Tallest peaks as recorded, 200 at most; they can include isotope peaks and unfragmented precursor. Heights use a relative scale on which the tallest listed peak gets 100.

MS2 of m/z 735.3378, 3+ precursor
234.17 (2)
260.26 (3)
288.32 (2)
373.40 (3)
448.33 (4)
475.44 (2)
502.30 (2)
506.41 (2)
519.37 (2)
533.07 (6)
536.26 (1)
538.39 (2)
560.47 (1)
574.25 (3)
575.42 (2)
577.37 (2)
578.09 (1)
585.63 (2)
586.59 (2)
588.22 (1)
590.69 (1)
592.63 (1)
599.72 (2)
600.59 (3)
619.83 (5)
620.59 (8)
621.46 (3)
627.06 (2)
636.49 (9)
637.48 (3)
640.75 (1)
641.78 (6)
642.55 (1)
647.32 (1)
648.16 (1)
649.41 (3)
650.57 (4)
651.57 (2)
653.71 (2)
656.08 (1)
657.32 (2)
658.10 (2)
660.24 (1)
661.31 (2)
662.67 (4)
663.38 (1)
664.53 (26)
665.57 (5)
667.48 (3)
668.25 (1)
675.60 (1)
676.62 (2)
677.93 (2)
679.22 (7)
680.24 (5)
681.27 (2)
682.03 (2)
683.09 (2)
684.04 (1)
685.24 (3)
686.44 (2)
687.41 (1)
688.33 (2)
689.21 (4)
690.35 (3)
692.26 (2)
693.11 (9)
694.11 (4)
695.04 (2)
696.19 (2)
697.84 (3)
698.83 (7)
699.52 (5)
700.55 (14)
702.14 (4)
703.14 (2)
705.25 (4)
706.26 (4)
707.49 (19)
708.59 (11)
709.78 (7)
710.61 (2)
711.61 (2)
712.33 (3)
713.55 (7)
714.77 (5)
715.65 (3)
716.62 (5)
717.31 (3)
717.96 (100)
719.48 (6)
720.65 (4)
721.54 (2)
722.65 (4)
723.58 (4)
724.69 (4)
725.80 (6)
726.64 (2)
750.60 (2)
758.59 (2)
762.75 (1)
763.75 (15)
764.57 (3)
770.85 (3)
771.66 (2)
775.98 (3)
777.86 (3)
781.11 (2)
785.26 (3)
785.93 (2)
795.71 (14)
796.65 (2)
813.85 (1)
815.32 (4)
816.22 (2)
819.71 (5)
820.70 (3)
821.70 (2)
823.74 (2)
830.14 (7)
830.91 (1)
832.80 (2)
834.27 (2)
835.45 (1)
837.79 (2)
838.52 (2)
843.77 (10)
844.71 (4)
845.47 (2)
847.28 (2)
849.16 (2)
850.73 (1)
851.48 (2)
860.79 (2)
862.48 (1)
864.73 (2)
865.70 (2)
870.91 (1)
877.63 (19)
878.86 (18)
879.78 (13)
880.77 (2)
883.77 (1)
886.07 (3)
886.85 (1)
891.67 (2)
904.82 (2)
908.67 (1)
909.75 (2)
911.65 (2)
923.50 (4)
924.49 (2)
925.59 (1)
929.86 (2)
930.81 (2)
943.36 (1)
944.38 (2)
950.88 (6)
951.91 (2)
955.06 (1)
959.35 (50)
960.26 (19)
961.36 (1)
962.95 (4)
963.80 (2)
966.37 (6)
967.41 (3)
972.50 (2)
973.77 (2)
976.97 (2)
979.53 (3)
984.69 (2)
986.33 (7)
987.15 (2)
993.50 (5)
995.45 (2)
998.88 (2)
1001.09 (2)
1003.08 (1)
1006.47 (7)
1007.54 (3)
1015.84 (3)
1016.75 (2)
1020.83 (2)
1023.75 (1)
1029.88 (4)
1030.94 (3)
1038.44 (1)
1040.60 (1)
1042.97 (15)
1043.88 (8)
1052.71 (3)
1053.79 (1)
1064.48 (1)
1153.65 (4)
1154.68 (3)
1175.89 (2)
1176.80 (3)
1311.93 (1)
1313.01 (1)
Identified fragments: b2 at 288.32, b3 at 448.33, b4 at 519.37, y5 at 636.49, y5 M+1 at 637.48, b10++ at 664.53, b11++ at 693.11, y6 at 707.49, y6 M+1 at 708.59, y13++ at 763.75, y14++ at 843.77, y8 at 877.63, b7 at 923.50, b7 M+1 at 924.49, y16++ at 959.35, y10 at 1153.65, y10 M+1 at 1154.68
First choice: C(+71.04)LC(+57.02)AC(+57.02)PFKFEGIAC(+57.02)EISK
How sure: highly likely
Precursor error: -0.8 ppm; Backbone bonds with an ion: 10 of 17; Protein match: Complement component C9 (C9, P02748); Protein positions: 526-543; Neutral mass: 2202.992 Da; Order not shown by the fragments: C1-L2, P6-F7, F9-E10, C14-K18

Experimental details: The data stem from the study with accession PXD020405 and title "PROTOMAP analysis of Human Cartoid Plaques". The material is from Homo sapiens. Recorded for this sample: material: carotid atherosclerotic plaque tissue; clinical group: carotid atherosclerosis; method: SDS-PAGE in-gel tryptic digest, label-free LC-MS/MS; fraction: gel band 8. The digestion used trypsin. Note that fragmentation was by CID. Low-resolution MS/MS; allow 0.5 m/z on fragment masses.